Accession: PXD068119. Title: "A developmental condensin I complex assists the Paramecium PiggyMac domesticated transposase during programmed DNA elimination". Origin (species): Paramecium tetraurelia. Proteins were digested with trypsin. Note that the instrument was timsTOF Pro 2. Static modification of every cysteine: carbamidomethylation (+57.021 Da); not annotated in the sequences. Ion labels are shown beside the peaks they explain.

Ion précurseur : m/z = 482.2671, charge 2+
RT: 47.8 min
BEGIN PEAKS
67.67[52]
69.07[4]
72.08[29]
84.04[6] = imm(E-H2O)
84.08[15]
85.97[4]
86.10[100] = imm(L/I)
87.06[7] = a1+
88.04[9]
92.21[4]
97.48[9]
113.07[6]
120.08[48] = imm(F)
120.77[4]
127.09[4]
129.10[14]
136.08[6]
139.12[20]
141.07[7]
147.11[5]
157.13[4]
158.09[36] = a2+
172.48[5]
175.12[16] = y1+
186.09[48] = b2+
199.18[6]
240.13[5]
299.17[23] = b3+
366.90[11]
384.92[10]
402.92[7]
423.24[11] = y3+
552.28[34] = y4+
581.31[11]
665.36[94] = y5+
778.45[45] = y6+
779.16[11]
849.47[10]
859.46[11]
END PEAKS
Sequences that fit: {"NAILEFTR": 0.99}
Monoisotopic mass: 962.5185 Da
Precursor mass error: +1.2 ppm
Share of listed intensity explained: 63%
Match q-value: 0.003
Residues the ladder does not order: N1-A2, F6-T7